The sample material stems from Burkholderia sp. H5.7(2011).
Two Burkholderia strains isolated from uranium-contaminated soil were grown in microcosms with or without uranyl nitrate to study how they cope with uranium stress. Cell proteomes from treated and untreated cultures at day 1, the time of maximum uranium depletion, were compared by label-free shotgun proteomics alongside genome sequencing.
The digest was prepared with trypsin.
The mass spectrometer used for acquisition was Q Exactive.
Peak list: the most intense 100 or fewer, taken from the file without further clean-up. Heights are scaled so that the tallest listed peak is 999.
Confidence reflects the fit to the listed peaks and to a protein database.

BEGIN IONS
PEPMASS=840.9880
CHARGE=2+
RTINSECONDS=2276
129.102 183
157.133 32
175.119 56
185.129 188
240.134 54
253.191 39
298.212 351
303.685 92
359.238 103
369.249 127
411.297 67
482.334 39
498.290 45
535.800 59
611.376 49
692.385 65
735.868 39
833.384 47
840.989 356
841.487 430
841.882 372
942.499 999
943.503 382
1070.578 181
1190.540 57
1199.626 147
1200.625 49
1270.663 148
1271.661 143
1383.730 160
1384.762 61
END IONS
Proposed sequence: ALIIAEKPSVANDIAR (confidence 99%)
PTMs: none | Calculated mass: 1679.9570 Da | Precursor error: +2.6 ppm | Matched intensity: 75% | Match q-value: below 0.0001
Marked peaks:
| m/z | ion |
|---|---|
| 157.13 | a2 |
| 175.12 | y1 |
| 185.13 | b2 |
| 298.21 | b3 |
| 359.24 | y3 |
| 411.30 | b4 |
| 482.33 | b5 |
| 535.80 | y10++ |
| 611.38 | b6 |
| 692.39 | y13++ |
| 840.99 | p++ |
| 841.49 | p++ isotope |
| 942.50 | y9 |
| 943.50 | y9 isotope |
| 1070.58 | y10 |
| 1199.63 | y11 |
| 1200.63 | y11 isotope |
| 1270.66 | y12 |
| 1271.66 | y12 isotope |